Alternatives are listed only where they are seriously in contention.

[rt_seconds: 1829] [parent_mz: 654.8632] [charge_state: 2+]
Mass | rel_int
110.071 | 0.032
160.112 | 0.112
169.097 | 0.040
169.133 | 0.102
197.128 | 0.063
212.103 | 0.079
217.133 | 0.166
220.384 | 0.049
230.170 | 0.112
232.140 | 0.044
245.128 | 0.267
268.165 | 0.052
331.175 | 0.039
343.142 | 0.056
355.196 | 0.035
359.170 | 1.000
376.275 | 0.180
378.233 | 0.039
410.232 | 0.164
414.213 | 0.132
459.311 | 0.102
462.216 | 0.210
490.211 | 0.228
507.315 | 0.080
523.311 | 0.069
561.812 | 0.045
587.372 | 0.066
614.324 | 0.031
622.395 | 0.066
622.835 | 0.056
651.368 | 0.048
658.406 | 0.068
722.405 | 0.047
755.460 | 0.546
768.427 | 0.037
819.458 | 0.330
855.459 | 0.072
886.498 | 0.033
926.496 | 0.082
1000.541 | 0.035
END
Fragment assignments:
| m/z | ion |
|---|---|
| 376.275 | y_1 |
| 507.315 | y_2 |
| 768.427 | y_4 |
| 855.459 | y_5 |
| 926.496 | y_6 |
| 561.812 | y_8++ |
| 169.097 | b_2-H2O |
| 230.170 | whole tag |
Interpretation: VSPVASNFMK(tmt) (confidence 90%)
Elemental formula: C56[13C]4H98N13[15N]O16S; Theoretical neutral mass: 1307.7110 Da; Precursor mass error: +0.6 ppm; Matched intensity: 13%

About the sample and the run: Sample species: Oceanidesulfovibrio marinus. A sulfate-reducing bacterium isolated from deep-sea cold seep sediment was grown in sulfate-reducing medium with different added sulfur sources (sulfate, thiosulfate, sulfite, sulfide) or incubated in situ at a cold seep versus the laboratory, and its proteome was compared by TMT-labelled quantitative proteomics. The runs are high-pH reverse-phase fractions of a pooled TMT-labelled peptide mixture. Recorded for this sample: run type: fraction series; strain: CS1; material: cells. The digestion used trypsin. Spectra were acquired by HCD fragmentation; the instrument was Q Exactive Plus.